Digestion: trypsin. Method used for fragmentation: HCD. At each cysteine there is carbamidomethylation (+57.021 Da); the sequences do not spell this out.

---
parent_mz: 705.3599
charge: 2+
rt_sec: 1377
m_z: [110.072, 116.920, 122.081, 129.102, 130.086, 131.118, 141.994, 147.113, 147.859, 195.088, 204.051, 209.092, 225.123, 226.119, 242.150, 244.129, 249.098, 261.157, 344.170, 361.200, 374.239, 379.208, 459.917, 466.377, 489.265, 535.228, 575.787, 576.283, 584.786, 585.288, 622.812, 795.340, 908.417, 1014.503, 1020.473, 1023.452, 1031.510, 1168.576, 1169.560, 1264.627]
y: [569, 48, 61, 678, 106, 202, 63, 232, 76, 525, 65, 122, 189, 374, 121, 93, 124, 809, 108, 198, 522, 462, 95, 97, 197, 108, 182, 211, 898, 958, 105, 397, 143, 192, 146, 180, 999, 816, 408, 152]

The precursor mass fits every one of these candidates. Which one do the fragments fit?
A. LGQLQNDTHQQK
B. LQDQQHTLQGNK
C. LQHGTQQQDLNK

C = LQHGTQQQDLNK.

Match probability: 0.99
Explained peaks:
H immonium: 110.07
y1-H2O: 129.10
y1-NH3: 130.09
y1: 147.11
internal-HG: 195.09
b2-NH3: 225.12
b2: 242.15
y2-NH3: 244.13
y2: 261.16
b3-H2O: 361.20
y3: 374.24
b3: 379.21
y4: 489.27
y10-H2O(2+): 575.79
y10-NH3(2+): 576.28
y10(2+): 584.79
y10(2+) 13C: 585.29
y9: 1031.51
y10: 1168.58